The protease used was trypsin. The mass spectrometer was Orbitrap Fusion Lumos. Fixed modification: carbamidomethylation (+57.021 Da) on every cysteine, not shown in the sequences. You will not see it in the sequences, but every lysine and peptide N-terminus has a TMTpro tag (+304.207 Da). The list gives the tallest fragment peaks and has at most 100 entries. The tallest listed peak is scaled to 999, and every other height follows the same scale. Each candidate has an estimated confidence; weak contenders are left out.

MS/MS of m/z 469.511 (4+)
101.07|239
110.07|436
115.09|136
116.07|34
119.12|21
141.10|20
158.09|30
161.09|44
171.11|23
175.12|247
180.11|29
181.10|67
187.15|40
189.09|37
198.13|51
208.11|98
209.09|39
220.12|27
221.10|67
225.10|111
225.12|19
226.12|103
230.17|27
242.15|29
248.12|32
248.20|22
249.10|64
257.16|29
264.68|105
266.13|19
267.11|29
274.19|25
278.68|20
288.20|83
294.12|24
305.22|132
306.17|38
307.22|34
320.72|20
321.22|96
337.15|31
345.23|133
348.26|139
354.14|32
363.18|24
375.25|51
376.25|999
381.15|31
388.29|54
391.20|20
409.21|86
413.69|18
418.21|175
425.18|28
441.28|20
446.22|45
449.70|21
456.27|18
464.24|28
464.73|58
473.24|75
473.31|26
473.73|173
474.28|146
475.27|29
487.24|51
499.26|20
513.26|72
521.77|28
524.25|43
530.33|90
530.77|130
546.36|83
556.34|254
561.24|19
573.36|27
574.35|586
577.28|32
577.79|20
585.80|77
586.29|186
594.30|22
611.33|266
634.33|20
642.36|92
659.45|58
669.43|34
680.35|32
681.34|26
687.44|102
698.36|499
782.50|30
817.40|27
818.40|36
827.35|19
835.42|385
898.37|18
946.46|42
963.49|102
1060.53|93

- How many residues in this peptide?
  Number of residues: 14.

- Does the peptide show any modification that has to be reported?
  No reportable modification.

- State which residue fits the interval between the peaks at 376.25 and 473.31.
  It works out to 97.06, which fits proline (P) (residue mass 97.05).

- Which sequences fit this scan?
  APTIQPQHSHEAVR
Conf.: 99%
Other contenders: none in contention

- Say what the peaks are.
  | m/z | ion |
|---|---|
| 101.07 | imm(Q) |
| 110.07 | imm(H) |
| 158.09 | y1-NH3 |
| 171.11 | int AV |
| 175.12 | y1 |
| 198.13 | int QP-CO |
| 225.10 | int HS |
| 226.12 | int QP |
| 242.15 | int IQ |
| 249.10 | int HE-H2O |
| 257.16 | y2-NH3 |
| 266.13 | int QH |
| 267.11 | int HE |
| 274.19 | y2 |
| 305.22 | intact tag |
| 306.17 | y5++ |
| 345.23 | y3 |
| 348.26 | a1 |
| 354.14 | int SHE |
| 363.18 | int PQH |
| 376.25 | b1 |
| 409.21 | y7-H2O++ |
| 418.21 | y7++ |
| 425.18 | int SHEA |
| 473.24 | y8-H2O++ |
| 473.31 | b2 |
| 473.73 | y8-NH3++ |
| 521.77 | y9-H2O++ |
| 530.77 | y9++ |
| 546.36 | a3 |
| 556.34 | b3-H2O |
| 574.35 | b3 |
| 585.80 | y10-H2O++ |
| 586.29 | y10-NH3++ |
| 594.30 | y5-NH3 |
| 611.33 | y5 |
| 659.45 | a4 |
| 669.43 | b4-H2O |
| 680.35 | y6-H2O |
| 681.34 | y6-NH3 |
| 687.44 | b4 |
| 698.36 | y6 |
| 818.40 | y7-NH3 |
| 835.42 | y7 |
| 963.49 | y8 |
| 1060.53 | y9 |